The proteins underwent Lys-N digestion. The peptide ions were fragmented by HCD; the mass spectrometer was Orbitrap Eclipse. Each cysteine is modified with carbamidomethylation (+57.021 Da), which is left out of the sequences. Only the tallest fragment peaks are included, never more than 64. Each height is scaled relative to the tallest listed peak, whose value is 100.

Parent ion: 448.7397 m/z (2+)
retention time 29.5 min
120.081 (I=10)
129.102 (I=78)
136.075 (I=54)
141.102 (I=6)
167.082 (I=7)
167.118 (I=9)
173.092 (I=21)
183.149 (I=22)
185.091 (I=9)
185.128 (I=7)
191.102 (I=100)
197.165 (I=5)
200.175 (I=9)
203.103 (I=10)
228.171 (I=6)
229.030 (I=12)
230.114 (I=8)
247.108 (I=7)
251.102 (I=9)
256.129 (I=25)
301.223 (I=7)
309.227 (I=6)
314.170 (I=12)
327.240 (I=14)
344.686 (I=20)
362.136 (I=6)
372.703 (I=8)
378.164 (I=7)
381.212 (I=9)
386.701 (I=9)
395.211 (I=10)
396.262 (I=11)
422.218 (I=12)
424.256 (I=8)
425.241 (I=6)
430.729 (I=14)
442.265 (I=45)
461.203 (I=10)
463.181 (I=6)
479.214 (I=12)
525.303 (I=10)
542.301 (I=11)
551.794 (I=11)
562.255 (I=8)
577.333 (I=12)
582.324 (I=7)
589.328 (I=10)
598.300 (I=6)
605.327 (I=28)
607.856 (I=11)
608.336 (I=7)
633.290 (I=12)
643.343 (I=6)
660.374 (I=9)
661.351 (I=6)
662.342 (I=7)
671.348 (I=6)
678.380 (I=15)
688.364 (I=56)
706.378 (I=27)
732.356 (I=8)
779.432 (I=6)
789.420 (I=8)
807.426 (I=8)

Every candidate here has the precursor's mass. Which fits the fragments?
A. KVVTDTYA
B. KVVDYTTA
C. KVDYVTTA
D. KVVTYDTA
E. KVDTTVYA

Answer: B

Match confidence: 99%
Matched peaks:
- imm(Y), 136.075
- y2-H2O, 173.092
- TT-H2O internal, 185.091
- y2, 191.102
- a2, 200.175
- TT internal, 203.103
- b2, 228.171
- b3-H2O, 309.227
- VVD internal, 314.170
- b3, 327.240
- b6-H2O²⁺, 344.686
- VDY internal, 378.164
- b7-H2O²⁺, 395.211
- b4-H2O, 424.256
- b4-NH3, 425.241
- b4, 442.265
- VDYT internal, 479.214
- a5, 577.333
- b5, 605.327
- a6, 678.380
- b6-H2O, 688.364
- b6, 706.378
- a7, 779.432
- b7-H2O, 789.420
- b7, 807.426